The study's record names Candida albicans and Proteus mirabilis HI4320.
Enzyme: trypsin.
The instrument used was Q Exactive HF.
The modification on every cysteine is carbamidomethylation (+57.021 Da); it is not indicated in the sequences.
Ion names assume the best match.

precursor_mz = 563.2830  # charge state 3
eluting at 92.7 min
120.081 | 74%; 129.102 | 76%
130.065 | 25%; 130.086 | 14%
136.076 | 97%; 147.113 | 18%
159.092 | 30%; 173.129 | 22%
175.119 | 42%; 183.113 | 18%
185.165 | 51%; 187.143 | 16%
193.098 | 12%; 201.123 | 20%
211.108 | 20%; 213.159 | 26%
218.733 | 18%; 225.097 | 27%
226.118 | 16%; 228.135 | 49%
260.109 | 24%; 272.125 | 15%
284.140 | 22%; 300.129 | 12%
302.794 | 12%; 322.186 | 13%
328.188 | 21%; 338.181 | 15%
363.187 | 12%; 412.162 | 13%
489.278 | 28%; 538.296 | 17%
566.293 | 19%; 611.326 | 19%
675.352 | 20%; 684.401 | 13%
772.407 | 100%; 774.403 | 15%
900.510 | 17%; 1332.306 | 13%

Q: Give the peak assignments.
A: 159.092: imm. W, 175.119: y1, 211.108: b2-17, 228.135: b2, 338.181: y5^2+, 489.278: y4, 675.352: y5, 772.407: y6, 900.510: y7

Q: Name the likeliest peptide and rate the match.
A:
  LNMQWDKPWINSR (confidence 99%)

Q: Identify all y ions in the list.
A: y1, y4, y5, y6 and y7.

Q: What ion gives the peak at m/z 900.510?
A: The peak at m/z 900.510 is assigned to y7, which represents the last 7 residues (KPWINSR), charge 1+.